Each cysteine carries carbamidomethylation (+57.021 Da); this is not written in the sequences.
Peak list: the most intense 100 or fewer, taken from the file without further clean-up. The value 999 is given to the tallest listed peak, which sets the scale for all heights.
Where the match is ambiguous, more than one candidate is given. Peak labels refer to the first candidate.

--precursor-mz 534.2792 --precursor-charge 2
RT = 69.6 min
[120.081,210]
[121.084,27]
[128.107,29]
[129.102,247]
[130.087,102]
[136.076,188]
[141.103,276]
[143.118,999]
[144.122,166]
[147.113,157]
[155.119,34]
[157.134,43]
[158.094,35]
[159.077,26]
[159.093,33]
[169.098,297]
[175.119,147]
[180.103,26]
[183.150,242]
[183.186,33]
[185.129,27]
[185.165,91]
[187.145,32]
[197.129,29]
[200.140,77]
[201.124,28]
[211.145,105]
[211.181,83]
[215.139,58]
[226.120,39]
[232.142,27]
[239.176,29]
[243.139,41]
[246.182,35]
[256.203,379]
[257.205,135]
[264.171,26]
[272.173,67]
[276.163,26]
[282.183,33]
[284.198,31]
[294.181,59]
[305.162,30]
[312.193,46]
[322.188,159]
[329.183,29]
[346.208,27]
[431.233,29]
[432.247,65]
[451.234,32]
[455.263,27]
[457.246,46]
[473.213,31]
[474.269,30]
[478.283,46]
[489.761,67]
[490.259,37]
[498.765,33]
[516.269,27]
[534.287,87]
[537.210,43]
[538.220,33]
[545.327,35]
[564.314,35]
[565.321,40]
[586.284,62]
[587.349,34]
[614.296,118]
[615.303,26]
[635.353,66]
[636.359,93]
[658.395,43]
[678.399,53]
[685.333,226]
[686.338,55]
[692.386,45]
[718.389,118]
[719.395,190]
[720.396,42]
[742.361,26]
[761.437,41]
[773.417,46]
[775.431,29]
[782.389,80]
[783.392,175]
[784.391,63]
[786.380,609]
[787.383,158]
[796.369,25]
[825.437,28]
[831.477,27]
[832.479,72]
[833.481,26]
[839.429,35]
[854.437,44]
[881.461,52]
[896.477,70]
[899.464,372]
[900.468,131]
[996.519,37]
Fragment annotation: 175.119 y(1), 322.188 y(2), 451.234 y(3), 614.296 y(4), 685.333 y(5), 786.380 y(6), 899.464 y(7), 996.519 y(8), 498.765 y(8)^2+, 169.098 b(2), 282.183 b(3), 158.094 y(1)-NH3, 305.162 y(2)-NH3, 881.461 y(7)-H2O, 489.761 y(8)-H2O^2+, 264.171 b(3)-H2O, 141.103 a(2), 294.181 internal PLT-H2O, 312.193 internal PLT, 120.081 imm F, 136.076 imm Y, 121.084 imm F 13C, 490.259 y(8)-H2O^2+ 13C, 615.303 y(4) 13C, 686.338 y(5) 13C, 787.383 y(6) 13C, 900.468 y(7) 13C
Peptide call: APLTAYEFR, secure, 99%
Modified residues: none
Formula: C50H74N12O14
Matched intensity: 38%
Bond coverage: 8 of 8
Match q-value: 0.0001
From protein: Chitin-binding type-2 domain-containing protein (A0A8R2GAW5)
Stretches of unproven order: none

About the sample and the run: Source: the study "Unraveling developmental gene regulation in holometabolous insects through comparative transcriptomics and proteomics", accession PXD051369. The sample was sourced from Bombyx mori. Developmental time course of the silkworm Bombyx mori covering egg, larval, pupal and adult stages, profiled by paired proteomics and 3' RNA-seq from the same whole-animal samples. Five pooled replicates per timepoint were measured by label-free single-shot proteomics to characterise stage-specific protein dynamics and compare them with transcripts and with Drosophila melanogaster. Sample conditions: material: whole animal; time: pupa, day 3 post-pupation; stage: pupa. Peptides were generated by digestion with trypsin. Instrument: Orbitrap Exploris 480 (fragmentation by HCD).